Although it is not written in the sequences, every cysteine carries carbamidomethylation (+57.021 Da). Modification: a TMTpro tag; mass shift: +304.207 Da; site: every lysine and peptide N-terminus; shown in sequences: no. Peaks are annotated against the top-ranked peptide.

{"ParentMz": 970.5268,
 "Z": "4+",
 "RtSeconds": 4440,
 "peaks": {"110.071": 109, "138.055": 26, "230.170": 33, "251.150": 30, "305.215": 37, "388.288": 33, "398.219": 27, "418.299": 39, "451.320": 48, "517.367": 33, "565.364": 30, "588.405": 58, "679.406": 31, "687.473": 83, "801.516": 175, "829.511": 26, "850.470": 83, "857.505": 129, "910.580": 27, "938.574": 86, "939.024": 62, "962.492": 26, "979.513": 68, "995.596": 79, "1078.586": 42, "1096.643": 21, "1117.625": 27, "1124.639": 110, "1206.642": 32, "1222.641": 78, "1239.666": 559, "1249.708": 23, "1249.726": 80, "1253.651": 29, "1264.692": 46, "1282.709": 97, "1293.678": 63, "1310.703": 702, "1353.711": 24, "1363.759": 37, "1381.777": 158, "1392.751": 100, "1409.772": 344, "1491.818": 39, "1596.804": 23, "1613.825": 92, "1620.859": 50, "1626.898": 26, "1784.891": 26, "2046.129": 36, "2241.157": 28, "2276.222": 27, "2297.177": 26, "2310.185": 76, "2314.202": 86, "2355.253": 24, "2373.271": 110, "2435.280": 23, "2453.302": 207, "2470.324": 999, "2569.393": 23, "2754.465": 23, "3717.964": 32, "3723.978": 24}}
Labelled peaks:
110.07 → H immonium
305.22 → cleaved tag
418.30 → b1
451.32 → y1
517.37 → b2
565.36 → y2
588.41 → b3
679.41 → y3
687.47 → b4
801.52 → b5
850.47 → y5
857.51 → PPTEK internal
910.58 → a6
938.57 → b6
962.49 → y6-17
979.51 → y6
995.60 → b7
1078.59 → y7
1096.64 → a8
1124.64 → b8
1206.64 → y8
1222.64 → b9-17
1239.67 → b9
1282.71 → a10
1293.68 → b10-17
1310.70 → b10
1353.71 → y9
1381.78 → a11
1392.75 → b11-17
1409.77 → b11
1596.80 → y23^2
1613.83 → y11
2046.13 → y12
2276.22 → y14
2355.25 → y15-18
2373.27 → y15
2453.30 → y16-17
2470.32 → y16
2569.39 → y17
Candidates: {"IVAVNHGEDAVPPTEKPYFQVEGNNNK": 0.99}
Chemical formula: C155[13C]21H275N39[15N]6O52; Monoisotopic mass: 3878.0784 Da; Matched intensity: 84%; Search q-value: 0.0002; Organism: Rattus norvegicus; Neutral mass: 3878.078 Da

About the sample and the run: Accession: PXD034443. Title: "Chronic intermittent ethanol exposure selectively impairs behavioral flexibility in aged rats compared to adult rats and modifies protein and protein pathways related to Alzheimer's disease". organism=Rattus norvegicus. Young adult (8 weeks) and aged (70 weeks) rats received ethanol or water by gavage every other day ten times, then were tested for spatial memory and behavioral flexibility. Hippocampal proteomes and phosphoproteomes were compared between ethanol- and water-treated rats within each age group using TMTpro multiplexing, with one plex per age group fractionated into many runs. Sample details: material: hippocampus; time: young adult (8 weeks old at start); tmt mix: ethanol gavage and water gavage rats; fraction: 3. Protein digestion was performed with trypsin. Instrument for these spectra: Q Exactive HF.